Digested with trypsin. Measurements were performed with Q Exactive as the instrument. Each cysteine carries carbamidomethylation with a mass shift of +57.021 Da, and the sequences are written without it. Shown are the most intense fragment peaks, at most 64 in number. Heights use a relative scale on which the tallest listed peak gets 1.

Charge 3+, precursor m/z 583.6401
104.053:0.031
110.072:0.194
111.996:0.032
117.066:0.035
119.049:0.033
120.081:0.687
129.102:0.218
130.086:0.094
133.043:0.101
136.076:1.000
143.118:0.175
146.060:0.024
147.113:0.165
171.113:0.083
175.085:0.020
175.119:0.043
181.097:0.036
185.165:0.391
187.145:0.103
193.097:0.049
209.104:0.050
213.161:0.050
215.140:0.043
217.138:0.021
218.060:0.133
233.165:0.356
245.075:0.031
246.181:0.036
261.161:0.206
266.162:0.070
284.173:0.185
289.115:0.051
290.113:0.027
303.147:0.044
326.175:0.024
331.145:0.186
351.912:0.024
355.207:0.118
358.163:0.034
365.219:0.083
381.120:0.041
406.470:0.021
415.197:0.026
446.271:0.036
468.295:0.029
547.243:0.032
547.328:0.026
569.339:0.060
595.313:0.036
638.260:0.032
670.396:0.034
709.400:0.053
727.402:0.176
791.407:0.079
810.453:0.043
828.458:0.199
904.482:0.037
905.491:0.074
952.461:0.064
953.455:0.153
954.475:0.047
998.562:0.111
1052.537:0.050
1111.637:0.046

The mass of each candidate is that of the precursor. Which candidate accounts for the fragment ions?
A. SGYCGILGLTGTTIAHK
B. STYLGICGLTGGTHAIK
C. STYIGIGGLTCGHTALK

A fits best. Count of matched b and y ions: 11 for A, 3 for B and 2 for C.

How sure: almost certain
Explained peaks:
110.072,H immonium
117.066,a2+
129.102,y1-H2O+
130.086,y1-NH3+
133.043,C(cam) immonium
136.076,Y immonium
147.113,y1+
266.162,y2-H2O+
284.173,y2+
290.113,b3-H2O+
331.145,internal CGI
355.207,y3+
381.120,internal GYC
468.295,y4+
547.328,y11-H2O++
569.339,y5+
638.260,b6+
670.396,y6+
709.400,y7-H2O+
727.402,y7+
810.453,y8-H2O+
828.458,y8+
998.562,y10+
1111.637,y11+